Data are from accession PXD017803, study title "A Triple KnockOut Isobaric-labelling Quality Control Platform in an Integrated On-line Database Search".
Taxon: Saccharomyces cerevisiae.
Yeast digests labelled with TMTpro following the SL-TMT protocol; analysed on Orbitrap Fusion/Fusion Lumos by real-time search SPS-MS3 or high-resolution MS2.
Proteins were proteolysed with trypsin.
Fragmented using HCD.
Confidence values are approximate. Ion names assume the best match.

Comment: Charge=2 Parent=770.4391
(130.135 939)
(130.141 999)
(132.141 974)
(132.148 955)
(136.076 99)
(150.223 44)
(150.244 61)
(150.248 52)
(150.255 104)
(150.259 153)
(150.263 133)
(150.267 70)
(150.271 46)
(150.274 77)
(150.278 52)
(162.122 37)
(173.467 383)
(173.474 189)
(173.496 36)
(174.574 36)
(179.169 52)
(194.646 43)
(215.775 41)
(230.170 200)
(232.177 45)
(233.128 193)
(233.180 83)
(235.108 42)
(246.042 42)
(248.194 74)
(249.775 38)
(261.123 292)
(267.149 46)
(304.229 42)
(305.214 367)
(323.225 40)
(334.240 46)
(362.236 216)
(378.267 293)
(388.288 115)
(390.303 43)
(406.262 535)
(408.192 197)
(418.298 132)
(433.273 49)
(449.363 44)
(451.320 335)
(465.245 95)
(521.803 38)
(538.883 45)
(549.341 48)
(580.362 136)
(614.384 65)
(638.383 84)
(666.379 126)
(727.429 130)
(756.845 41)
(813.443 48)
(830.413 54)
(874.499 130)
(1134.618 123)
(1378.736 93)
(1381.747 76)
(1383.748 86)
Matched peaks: 451.320: y1; 580.362: y2; 727.429: y3; 874.499: y4; 1134.618: y6; 406.262: b1; 666.379: b3; 813.443: b4; 378.267: a1; 638.383: a3; 136.076: immonium Y; 305.214: whole tag
Assignment: (itraq8)-TPYFFEK(itraq8)
Match confidence: 0.99
Modifications: an iTRAQ 8-plex tag on the N-terminus and an iTRAQ 8-plex tag on K7 | Chemical formula: C61[13C]14H110N14[15N]2O18 | Calculated mass: 1538.8594 Da | Precursor error: +2.7 ppm | Intensity explained: 23% | Bonds covered: 5 of 6 | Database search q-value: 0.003 | Taxon: Saccharomyces cerevisiae | Order not fixed by the main ion series: P2-Y3